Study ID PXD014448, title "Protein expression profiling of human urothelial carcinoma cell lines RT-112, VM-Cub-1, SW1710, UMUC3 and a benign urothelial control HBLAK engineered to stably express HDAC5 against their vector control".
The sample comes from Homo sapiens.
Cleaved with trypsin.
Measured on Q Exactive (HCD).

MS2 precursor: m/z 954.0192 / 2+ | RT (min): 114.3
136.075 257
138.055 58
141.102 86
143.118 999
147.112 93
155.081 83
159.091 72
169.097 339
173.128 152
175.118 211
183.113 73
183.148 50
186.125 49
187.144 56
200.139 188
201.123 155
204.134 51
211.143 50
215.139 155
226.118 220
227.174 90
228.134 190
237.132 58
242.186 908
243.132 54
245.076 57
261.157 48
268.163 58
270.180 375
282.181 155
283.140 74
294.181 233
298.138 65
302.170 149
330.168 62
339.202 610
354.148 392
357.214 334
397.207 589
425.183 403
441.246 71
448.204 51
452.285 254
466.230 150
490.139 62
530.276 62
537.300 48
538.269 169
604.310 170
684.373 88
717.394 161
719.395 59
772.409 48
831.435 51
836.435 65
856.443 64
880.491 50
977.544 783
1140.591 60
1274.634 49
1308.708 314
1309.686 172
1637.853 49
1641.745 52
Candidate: (cam)-IVSLEPAYPPVFYLNK [moderate, 70%]
Fragment assignments:
136.075: imm. Y
141.102: PA-CO internal
143.118: a1
147.112: y1
169.097: PA internal
173.128: SL-CO internal
183.113: SL-H2O internal
200.139: LN-CO internal
201.123: SL internal
215.139: LE-CO internal
228.134: LN internal
242.186: a2
243.132: LE internal
261.157: y2
270.180: b2
294.181: PPV internal
298.138: EPA internal
339.202: b3-H2O
357.214: b3
441.246: PPVF internal
452.285: b4-H2O
537.300: y4
604.310: PPVFY internal
684.373: y5
717.394: PPVFYL internal
880.491: y7
977.544: y8
1140.591: y9
1308.708: y11
1637.853: y14